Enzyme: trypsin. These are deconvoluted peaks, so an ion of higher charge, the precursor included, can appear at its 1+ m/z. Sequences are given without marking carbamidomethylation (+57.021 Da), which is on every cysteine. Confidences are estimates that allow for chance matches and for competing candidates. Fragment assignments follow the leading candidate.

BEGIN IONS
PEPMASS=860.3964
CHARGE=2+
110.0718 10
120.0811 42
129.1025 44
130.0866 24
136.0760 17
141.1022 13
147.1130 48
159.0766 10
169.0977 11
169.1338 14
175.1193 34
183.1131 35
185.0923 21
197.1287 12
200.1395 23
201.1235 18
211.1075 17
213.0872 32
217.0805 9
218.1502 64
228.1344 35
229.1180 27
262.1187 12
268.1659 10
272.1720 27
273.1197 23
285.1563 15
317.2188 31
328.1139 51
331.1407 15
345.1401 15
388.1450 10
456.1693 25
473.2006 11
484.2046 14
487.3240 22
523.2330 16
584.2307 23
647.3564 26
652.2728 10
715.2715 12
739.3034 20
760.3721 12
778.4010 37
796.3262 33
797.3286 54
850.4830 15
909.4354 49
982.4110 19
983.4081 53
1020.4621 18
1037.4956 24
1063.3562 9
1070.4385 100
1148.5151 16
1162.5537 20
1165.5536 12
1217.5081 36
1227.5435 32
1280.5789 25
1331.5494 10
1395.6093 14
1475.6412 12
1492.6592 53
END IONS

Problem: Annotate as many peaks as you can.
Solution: {"y1": 147.1130, "y2": 218.1502, "y3": 317.2188, "y5": 487.3240, "y6": 647.3564, "y7": 778.4010, "y8": 909.4354, "y9": 1037.4956, "y10": 1165.5536, "y11": 1280.5789, "y12": 1395.6093, "y13": 1492.6592, "b2": 228.1344, "y1-H2O": 129.1025, "y1-NH3": 130.0866, "y2-NH3": 201.1235, "y9-NH3": 1020.4621, "y13-NH3": 1475.6412, "b2-NH3": 211.1075, "a2": 200.1395, "int. PDD": 328.1139, "int. PDDQQ": 584.2307, "int. PDDQQM": 715.2715}

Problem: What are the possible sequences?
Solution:
1. INPDDQQMMCGLVAK | confident, 99%

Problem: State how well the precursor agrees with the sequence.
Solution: Theoretical m/z 860.3968; mass error -0.4 ppm.

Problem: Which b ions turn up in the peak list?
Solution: b2.